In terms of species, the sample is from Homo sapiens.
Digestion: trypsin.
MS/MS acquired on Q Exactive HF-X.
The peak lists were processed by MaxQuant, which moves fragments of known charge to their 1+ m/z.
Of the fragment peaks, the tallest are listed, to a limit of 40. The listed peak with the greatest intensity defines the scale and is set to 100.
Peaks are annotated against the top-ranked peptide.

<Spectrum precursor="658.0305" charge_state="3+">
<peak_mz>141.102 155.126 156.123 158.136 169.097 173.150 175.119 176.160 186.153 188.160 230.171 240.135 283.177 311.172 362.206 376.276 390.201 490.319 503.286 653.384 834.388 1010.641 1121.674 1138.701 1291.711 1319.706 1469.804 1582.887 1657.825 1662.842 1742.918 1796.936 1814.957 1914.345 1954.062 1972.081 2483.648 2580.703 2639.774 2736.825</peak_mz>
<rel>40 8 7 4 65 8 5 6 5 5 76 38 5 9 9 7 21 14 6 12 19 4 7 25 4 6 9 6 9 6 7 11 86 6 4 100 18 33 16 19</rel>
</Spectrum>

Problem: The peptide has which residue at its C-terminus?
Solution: The residue is lysine (K).

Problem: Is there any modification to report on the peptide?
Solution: Yes, specifically a TMT 6/10/11-plex tag on the N-terminus, carbamidomethylation on C1, a TMT 6/10/11-plex tag on K7 and a TMT 6/10/11-plex tag on K11.

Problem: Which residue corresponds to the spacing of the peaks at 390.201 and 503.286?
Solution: Gap of 113.085 observed, consistent with residue mass 113.084 for leucine or isoleucine (L/I).

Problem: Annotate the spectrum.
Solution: 376.276 is y1 +K(tmt) | 490.319 is y3 +GG | 653.384 is y4 +Y | 1010.641 is y5 +K(tmt) | 1138.701 is y6 +Q | 1469.804 is y9 +SED | 1582.887 is y10 +I | 390.201 is b1 +(tmt)-C(cam) | 503.286 is b2 +I | 834.388 is b5 +SED | 1319.706 is b7 +QK(tmt) | 1121.674 is y6-17 | 362.206 is a1 | 1291.711 is a7 | 1972.081 is parent | 230.171 is tag ion

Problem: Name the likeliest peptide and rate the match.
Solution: (tmt)-C(cam)ISEDQK(tmt)YGGK(tmt) (confidence 99%)